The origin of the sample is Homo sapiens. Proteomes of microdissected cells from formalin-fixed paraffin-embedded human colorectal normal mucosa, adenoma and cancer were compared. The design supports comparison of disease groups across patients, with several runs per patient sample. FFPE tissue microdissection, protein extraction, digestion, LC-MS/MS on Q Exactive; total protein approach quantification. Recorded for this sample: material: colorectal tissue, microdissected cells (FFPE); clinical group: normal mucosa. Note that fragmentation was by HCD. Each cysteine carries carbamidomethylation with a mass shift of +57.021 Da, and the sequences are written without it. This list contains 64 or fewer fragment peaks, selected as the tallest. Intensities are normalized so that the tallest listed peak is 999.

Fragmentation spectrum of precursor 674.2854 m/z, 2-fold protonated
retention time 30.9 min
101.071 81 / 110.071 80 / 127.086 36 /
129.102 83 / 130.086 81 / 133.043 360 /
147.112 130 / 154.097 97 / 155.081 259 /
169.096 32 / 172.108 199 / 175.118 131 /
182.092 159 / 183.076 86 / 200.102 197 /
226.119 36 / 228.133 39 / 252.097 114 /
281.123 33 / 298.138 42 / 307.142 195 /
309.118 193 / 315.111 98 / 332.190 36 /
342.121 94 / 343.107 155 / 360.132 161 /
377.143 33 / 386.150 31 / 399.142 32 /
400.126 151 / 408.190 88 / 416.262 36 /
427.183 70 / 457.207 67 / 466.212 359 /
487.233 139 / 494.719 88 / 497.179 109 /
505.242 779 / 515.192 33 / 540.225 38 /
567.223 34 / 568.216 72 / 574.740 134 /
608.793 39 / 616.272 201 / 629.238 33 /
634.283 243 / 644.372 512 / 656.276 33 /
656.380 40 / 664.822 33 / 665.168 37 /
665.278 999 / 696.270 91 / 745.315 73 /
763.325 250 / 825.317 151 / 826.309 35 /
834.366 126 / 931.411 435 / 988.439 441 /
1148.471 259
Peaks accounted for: 147.112 [y(1)+ +K] | 307.142 [y(2)+ +C] | 408.190 [y(3)+ +T] | 505.242 [y(4)+ +P] | 634.283 [y(5)+ +E] | 763.325 [y(6)+ +E] | 834.366 [y(7)+ +A] | 931.411 [y(8)+ +P] | 466.212 [y(8)++] | 988.439 [y(9)+ +G] | 494.719 [y(9)++] | 1148.471 [y(10)+ +C] | 574.740 [y(10)++] | 200.102 [b(2)+ +QA] | 360.132 [b(3)+ +C] | 129.102 [y(1)-H2O+] | 130.086 [y(1)-NH3+] | 487.233 [y(4)-H2O+] | 616.272 [y(5)-H2O+] | 745.315 [y(6)-H2O+] | 457.207 [y(8)-H2O++] | 182.092 [b(2)-H2O+] | 183.076 [b(2)-NH3+] | 342.121 [b(3)-H2O+] | 343.107 [b(3)-NH3+] | 399.142 [b(4)-H2O+] | 400.126 [b(4)-NH3+] | 497.179 [b(5)-NH3+] | 568.216 [b(6)-NH3+] | 696.270 [b(7)-H2O+] | 825.317 [b(8)-H2O+] | 101.071 [a(1)+] | 172.108 [a(2)+] | 665.278 [precursor-H2O++] | 127.086 [internal GP-CO] | 155.081 [internal GP] | 169.096 [internal PA] | 226.119 [internal GPA] | 298.138 [internal PAE] | 315.111 [internal CGP] | 386.150 [internal ACGP] | 427.183 [internal PAEE] | 133.043 [immonium C(cam)]
Putative peptide: QACGPAEEPTCK
Confidence in the match: secure, 99%
Elemental formula: C53H86N16O21S2
Intensity explained: 83%
Source protein: Mucin-2 (MUC2, Q02817)
Protein positions: 4879-4890
Stretches of unproven order: Q1-A2